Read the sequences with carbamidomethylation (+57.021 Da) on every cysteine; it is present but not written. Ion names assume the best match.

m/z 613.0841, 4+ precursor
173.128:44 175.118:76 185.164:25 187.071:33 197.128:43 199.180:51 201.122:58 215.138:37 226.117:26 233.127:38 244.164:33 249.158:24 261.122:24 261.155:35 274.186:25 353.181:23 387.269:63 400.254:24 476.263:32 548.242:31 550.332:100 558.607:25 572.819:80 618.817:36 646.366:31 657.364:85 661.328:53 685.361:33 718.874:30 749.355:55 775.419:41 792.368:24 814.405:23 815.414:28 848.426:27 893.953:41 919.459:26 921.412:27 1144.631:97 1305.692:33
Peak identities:
y1	175.118
y2	274.186
y3	387.269
y4	550.332
y10	1144.631
y10++	572.819
b2	215.138
b6	685.361
b7	814.405
b11	1305.692
b16++	893.953
b2-H2O	197.128
a6	657.364
Match: ITRDQAEQLLHPPETGLYLVR (90%)
PTMs: none | Calculated mass: 2448.3125 Da | Error: -2.1 ppm | Intensity explained: 45% | Bond coverage: 9 of 20 | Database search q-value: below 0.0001 | Protein match: Tyrosine-protein kinase (CSK, A0A671WV05) | Position in protein: 94-114 | Protein's organism: Sparus aurata | Precursor neutral mass: 2448.307 Da | Order not shown by the fragments: I1-T2, R3-A6, Q8-H11, P12-G16

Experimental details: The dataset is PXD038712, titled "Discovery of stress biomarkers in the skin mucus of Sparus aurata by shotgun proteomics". The sample under study is from Sparus aurata. Protein digestion was performed with trypsin. The instrument was Q Exactive.